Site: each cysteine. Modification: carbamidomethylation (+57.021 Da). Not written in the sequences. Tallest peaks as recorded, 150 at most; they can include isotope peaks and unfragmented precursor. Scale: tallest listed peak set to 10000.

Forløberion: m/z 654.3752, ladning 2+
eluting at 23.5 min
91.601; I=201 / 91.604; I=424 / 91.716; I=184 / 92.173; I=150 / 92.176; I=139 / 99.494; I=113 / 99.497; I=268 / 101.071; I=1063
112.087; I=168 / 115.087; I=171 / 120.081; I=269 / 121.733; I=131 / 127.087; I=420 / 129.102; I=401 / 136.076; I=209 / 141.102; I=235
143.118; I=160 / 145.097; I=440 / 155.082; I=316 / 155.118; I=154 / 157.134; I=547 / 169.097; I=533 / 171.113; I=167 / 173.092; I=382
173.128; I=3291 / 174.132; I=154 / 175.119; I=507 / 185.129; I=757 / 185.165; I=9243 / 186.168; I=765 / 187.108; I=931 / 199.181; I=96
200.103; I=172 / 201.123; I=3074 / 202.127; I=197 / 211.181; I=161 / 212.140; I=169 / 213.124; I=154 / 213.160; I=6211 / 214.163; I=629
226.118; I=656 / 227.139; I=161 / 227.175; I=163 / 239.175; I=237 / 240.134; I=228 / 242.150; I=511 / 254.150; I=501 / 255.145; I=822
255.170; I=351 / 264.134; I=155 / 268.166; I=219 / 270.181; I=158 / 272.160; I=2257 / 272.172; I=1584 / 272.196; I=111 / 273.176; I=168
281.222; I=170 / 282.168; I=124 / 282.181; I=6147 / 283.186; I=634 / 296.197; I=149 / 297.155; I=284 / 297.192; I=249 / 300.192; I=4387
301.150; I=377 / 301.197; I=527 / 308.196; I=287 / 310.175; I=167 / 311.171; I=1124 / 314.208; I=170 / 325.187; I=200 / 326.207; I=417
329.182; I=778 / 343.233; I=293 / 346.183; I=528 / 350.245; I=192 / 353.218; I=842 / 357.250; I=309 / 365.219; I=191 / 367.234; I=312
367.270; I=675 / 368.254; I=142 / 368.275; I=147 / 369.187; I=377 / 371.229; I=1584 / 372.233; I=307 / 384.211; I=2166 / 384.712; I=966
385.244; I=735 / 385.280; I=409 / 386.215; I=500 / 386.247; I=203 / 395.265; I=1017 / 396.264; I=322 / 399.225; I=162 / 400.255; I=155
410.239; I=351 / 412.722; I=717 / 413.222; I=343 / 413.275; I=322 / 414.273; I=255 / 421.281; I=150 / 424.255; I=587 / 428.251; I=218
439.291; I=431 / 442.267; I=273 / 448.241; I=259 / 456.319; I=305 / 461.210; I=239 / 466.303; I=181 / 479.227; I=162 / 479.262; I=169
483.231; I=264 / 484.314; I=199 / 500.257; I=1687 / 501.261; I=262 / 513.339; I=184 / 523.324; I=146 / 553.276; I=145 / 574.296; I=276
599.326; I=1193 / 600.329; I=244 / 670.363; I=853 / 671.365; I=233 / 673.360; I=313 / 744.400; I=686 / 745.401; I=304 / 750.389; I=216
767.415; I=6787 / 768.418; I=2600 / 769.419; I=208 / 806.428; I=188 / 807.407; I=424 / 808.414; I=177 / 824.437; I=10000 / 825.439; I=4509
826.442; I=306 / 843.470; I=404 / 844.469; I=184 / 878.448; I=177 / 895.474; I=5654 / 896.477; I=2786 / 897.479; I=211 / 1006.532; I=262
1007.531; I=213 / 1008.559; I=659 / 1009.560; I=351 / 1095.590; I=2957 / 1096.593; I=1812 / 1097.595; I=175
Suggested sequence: IVSLAGPAVNNPR - 0.99
Modifications: none
Mass error: +0.1 ppm
Explained intensity: 83%
Backbone bonds with an ion: 11 of 12
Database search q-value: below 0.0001
Species: Aliivibrio salmonicida
Peak assignments:
- 175.119: y1
- 272.172: y2
- 386.215: y3
- 500.257: y4
- 599.326: y5
- 670.363: y6
- 767.415: y7
- 384.211: y7^2
- 824.437: y8
- 412.722: y8^2
- 895.474: y9
- 448.241: y9^2
- 1008.559: y10
- 1095.590: y11
- 213.160: b2
- 300.192: b3
- 413.275: b4
- 484.314: b5
- 255.145: y2-17
- 369.187: y3-17
- 483.231: y4-17
- 750.389: y7-17
- 807.407: y8-17
- 878.448: y9-17
- 282.181: b3-18
- 395.265: b4-18
- 466.303: b5-18
- 523.324: b6-18
- 185.165: a2
- 272.196: a3
- 385.280: a4
- 456.319: a5
- 127.087: int. GP-28
- 141.102: int. PA-28
- 143.118: int. AV-28
- 155.082: int. GP
- 157.134: int. LA-28
- 169.097: int. PA
- 171.113: int. AV
- 173.128: int. SL-28
- 185.129: int. LA
- 187.108: int. VS
- 201.123: int. SL
- 226.118: int. AGP
- 242.150: int. LAG
- 254.150: int. SLA-18
- 268.166: int. PAV
- 272.160: int. SLA
- 297.155: int. AGPA
- 325.187: int. GPAV
- 329.182: int. SLAG
- 371.229: int. VSLA
- 112.087: Imm-R-17
- 174.132: int. SL-28 M+1
- 186.168: a2 M+1
- 202.127: int. SL M+1
- 214.163: b2 M+1
- 273.176: y2 M+1
- 283.186: b3-18 M+1
- 301.197: b3 M+1
- 372.233: int. VSLA M+1
- 384.712: y7^2 M+1
- 413.222: y8^2 M+1
- 501.261: y4 M+1
- 600.329: y5 M+1
- 671.365: y6 M+1
- 768.418: y7 M+1
- 769.419: y7 M+2
- 808.414: y8-17 M+1
- 825.439: y8 M+1
- 826.442: y8 M+2
- 896.477: y9 M+1
- 897.479: y9 M+2
- 1009.560: y10 M+1
- 1096.593: y11 M+1
- 1097.595: y11 M+2

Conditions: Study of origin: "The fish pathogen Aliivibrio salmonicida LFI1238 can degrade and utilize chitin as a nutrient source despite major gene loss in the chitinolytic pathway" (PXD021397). Sampled organism(s): Aliivibrio salmonicida LFI1238. Recorded for this sample: strain: LFI1238; medium: minimal medium with 1% beta-chitin as sole carbon source; time: mid-exponential phase. Proteins were cut into peptides with trypsin. Acquisition: HCD on Q Exactive.